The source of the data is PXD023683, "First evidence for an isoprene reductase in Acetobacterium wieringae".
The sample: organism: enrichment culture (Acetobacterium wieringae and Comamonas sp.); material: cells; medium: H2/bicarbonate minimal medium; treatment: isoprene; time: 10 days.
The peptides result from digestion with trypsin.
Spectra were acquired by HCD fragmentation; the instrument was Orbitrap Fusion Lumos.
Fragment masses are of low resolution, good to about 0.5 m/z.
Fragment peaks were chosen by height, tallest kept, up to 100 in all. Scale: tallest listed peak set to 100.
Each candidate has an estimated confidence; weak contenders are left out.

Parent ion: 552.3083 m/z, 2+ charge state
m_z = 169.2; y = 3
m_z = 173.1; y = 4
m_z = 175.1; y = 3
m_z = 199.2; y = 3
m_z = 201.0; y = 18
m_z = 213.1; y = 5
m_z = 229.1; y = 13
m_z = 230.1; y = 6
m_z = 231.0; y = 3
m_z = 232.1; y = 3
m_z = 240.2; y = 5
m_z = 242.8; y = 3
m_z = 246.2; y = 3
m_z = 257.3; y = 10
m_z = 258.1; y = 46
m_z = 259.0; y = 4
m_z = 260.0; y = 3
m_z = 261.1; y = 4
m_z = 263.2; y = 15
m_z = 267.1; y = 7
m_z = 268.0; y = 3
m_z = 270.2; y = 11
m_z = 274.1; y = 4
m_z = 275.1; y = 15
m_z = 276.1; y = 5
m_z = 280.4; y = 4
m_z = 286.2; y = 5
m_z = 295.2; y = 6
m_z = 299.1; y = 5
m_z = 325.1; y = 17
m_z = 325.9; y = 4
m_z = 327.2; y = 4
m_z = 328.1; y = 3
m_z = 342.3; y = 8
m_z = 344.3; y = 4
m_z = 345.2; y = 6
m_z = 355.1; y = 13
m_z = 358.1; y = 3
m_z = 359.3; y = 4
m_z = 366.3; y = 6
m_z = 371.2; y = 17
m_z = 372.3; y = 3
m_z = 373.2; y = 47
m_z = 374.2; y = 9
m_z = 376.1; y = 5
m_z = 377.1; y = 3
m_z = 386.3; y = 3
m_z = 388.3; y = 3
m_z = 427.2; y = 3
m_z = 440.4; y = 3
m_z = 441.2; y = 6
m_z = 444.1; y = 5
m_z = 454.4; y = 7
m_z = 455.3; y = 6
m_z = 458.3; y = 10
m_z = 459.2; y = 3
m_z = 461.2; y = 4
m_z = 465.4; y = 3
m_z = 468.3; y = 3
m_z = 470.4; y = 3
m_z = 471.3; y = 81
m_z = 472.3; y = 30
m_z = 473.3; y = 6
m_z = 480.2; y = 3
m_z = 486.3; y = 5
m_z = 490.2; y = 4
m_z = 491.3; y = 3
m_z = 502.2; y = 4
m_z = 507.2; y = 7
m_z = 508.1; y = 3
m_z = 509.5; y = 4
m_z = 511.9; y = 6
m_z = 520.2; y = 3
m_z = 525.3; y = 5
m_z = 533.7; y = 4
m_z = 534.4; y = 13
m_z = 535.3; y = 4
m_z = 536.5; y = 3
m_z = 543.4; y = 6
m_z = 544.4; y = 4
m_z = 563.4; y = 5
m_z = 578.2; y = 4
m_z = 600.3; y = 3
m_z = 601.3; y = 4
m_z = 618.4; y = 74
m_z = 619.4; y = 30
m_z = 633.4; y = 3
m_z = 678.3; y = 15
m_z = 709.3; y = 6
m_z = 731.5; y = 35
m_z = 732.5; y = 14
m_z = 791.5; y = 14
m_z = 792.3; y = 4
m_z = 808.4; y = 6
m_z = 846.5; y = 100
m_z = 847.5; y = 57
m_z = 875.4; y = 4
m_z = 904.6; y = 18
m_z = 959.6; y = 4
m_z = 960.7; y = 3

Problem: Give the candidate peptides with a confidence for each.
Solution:
1. SGIDIFPVQK [99%]

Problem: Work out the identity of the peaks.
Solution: 240.2 -> b3-H2O; 258.1 -> b3; 275.1 -> y2; 345.2 -> a4; 355.1 -> b4-H2O; 373.2 -> b4; 374.2 -> y3; 458.3 -> a5; 468.3 -> b5-H2O; 471.3 -> y4; 472.3 -> y4 isotope; 486.3 -> b5; 618.4 -> y5; 619.4 -> y5 isotope; 633.4 -> b6; 731.5 -> y6; 732.5 -> y6 isotope; 846.5 -> y7; 847.5 -> y7 isotope; 959.6 -> y8

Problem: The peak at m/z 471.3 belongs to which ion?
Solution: m/z 471.3 is y4: the last 4 residues (PVQK), charge 1+.